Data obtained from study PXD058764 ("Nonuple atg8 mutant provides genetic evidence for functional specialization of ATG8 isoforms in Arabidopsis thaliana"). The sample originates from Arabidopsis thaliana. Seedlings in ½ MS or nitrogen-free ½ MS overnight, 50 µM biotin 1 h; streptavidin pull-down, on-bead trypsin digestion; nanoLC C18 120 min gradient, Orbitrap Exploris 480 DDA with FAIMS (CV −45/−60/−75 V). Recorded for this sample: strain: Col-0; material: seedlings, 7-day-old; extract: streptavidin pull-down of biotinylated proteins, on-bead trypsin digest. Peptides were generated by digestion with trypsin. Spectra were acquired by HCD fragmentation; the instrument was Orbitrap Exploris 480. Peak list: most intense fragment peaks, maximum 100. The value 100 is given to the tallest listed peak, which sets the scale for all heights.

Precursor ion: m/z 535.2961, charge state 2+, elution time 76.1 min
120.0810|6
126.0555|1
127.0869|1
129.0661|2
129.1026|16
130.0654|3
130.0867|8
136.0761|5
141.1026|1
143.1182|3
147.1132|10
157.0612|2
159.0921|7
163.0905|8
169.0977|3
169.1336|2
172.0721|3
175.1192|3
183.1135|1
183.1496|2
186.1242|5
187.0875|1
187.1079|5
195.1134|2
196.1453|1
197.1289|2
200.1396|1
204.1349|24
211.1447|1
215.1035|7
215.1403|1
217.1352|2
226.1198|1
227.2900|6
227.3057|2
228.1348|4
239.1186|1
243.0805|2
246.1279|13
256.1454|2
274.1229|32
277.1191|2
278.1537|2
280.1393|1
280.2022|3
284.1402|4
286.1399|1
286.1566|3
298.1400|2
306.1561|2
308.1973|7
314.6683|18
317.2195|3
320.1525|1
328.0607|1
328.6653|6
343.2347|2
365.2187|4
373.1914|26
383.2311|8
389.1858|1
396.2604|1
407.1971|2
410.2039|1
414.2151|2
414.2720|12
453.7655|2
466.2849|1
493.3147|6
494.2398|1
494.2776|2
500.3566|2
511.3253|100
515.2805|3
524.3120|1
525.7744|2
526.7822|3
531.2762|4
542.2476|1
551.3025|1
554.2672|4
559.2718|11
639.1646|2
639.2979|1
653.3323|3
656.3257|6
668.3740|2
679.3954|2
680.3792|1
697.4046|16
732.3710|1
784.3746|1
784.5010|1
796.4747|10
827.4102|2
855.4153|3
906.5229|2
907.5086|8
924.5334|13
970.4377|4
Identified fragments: 129.1026 -> y1-H2O+ | 130.0867 -> y1-NH3+ | 147.1132 -> y1+ | 159.0921 -> imm(W) | 169.0977 -> int SV-H2O | 187.1079 -> int SV | 246.1279 -> a2+ | 274.1229 -> b2+ | 286.1566 -> int VW | 373.1914 -> b3+ | 511.3253 -> y4+ | 526.7822 -> precursor-NH3++ | 531.2762 -> a4+ | 559.2718 -> b4+ | 680.3792 -> y5-NH3+ | 697.4046 -> y5+ | 796.4747 -> y6+
Likeliest peptide: WSVWHKVK - uncertain, 45%
Measured neutral mass: 1068.578 Da